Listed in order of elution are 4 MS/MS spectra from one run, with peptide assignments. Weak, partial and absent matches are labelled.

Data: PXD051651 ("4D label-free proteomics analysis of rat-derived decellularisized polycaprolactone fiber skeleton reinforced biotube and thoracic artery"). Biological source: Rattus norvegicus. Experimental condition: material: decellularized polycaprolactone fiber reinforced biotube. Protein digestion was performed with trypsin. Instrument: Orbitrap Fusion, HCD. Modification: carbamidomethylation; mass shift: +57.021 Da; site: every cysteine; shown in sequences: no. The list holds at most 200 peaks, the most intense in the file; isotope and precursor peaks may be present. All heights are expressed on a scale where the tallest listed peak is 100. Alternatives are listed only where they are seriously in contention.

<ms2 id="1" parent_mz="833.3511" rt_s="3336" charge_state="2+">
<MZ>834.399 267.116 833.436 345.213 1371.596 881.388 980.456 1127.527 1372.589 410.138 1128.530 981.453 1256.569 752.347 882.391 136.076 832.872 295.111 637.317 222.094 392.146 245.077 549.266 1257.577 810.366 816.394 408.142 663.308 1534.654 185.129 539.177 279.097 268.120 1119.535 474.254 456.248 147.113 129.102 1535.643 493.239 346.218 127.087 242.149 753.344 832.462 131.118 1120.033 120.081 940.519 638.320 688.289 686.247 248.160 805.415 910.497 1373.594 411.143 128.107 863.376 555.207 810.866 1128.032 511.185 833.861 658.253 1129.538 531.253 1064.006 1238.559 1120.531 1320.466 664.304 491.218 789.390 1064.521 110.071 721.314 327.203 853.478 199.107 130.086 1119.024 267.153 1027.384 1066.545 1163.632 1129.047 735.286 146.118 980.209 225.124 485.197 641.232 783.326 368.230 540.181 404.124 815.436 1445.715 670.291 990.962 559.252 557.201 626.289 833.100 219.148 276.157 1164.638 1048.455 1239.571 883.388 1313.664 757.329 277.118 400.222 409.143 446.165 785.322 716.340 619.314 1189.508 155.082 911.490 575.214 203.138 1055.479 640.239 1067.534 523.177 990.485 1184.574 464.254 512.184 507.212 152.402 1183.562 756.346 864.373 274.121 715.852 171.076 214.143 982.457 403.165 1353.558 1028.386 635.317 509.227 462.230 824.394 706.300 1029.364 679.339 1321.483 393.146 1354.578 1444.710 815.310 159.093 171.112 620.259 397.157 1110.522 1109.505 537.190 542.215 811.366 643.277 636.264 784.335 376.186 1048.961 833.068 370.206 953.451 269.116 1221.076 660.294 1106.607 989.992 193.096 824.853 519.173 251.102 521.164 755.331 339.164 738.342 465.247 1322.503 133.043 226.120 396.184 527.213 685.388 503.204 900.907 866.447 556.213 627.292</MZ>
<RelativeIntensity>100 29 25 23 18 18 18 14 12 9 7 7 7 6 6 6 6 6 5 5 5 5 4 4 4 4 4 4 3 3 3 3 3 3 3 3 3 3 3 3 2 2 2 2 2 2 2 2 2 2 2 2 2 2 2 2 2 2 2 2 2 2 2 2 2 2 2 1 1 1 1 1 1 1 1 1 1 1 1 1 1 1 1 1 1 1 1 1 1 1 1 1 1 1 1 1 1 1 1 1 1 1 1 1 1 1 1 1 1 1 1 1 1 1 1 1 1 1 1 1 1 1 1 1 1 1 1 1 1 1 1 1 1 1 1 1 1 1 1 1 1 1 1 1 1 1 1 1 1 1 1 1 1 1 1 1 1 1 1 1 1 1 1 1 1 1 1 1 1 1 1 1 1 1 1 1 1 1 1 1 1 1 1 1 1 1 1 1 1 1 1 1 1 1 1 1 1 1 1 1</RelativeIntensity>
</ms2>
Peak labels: -
Candidate sequences: unidentified

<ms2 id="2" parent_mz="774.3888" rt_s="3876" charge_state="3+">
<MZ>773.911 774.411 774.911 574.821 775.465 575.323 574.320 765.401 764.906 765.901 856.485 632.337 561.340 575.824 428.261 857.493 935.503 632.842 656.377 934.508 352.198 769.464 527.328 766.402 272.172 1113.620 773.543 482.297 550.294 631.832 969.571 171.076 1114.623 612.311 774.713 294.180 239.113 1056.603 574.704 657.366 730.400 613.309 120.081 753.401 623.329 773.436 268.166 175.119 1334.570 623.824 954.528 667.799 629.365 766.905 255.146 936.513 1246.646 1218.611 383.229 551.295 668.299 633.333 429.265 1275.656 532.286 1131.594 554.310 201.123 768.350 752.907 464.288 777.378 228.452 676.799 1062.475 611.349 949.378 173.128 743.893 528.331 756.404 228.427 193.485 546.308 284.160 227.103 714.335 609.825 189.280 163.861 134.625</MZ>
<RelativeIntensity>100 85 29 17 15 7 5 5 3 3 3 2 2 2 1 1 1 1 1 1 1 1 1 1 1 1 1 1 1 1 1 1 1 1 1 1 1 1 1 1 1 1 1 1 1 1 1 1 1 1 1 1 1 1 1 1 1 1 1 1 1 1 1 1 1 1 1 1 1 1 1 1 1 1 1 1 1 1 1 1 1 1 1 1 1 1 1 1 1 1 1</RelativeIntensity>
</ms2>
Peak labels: 175.12 y1 +R, 428.26 y4 +PGV, 527.33 y5 +V, 656.38 y6 +E, 769.46 y7 +L, 856.49 y8 +S, 969.57 y9 +I, 1056.60 y10 +S, 1113.62 y11 +G, 239.11 b2 +TH, 352.20 b3 +L, 550.29 b5 +PT, 676.80 b13^2, 532.29 b5-H2O, 1062.48 b10-H2O, 1334.57 b13-H2O, 667.80 b13-H2O^2, 768.35 b15-NH3^2, 429.27 y4 M+1, 528.33 y5 M+1, 551.30 b5 M+1, 668.30 b13-H2O^2 M+1, 857.49 y8 M+1, 1114.62 y11 M+1
Candidate sequences:
1. THLPTPECGSQGSISLEVPGVR, firm, 99%

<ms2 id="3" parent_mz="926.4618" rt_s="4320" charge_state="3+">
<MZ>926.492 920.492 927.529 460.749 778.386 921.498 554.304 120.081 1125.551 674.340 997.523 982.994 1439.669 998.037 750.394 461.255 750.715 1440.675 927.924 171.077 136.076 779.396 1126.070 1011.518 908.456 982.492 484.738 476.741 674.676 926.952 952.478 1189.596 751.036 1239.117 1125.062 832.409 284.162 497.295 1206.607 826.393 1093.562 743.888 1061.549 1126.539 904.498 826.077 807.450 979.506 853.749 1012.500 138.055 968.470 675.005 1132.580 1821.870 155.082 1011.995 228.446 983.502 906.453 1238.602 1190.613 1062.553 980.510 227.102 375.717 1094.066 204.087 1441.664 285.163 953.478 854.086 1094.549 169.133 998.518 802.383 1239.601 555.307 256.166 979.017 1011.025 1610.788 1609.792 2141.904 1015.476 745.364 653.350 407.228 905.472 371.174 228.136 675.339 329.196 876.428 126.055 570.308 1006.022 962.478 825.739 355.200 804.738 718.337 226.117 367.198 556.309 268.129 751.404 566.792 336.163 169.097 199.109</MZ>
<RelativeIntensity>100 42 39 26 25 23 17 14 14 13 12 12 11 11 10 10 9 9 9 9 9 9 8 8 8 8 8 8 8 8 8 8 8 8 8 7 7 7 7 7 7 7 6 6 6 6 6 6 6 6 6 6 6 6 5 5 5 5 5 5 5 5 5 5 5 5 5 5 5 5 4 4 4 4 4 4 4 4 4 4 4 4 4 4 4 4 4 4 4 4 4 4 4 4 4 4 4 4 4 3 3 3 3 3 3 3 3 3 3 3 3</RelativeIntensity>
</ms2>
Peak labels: -
Candidate sequences: no peptide assigned

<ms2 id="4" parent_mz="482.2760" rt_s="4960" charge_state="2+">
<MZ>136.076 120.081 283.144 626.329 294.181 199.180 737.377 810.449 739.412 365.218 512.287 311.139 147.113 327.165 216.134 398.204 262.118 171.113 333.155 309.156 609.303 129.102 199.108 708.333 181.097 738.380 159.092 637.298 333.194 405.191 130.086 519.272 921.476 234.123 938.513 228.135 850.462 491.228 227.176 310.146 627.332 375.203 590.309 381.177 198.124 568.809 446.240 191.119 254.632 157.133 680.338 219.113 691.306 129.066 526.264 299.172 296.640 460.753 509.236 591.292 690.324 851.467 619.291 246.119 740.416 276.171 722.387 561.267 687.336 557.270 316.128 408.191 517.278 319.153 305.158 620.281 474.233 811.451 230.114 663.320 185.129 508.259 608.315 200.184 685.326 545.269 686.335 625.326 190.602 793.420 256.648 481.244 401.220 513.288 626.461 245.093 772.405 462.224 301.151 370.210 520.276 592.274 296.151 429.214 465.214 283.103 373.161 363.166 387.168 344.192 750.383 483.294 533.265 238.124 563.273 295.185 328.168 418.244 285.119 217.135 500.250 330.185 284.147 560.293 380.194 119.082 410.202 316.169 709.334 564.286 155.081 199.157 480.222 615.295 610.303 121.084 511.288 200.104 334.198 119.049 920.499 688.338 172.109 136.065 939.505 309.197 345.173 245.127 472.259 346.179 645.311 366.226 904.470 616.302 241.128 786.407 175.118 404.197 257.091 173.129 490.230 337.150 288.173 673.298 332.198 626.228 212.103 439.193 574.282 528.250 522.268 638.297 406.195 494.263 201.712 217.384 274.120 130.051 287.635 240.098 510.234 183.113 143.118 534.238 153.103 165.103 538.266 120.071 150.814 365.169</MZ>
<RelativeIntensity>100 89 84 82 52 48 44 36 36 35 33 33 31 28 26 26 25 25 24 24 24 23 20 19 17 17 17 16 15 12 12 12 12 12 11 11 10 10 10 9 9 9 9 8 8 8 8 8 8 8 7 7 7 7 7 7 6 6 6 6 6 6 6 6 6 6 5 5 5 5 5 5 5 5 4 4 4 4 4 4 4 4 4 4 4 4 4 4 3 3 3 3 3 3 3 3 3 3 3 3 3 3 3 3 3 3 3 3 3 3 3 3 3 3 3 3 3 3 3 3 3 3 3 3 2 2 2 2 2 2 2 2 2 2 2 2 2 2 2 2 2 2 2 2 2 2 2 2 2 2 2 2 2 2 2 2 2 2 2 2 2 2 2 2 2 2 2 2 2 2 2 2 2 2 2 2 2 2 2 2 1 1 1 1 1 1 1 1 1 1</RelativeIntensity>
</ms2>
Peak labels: 147.11 y1 +K, 333.19 y2 +W, 519.27 y3 +W, 590.31 y4 +A, 737.38 y5 +F, 850.46 y6 +I, 227.18 b2 +II, 129.10 y1-H2O, 130.09 y1-NH3, 316.17 y2-NH3, 199.18 a2, 332.20 int(IFA), 405.19 int(FAW), 120.08 Imm-F, 159.09 Imm-W, 121.08 Imm-F M+1, 200.18 a2 M+1, 334.20 y2 M+1, 406.20 int(FAW) M+1, 520.28 y3 M+1, 738.38 y5 M+1, 851.47 y6 M+1
Candidate sequences:
1. IIFAWWK, good, 90%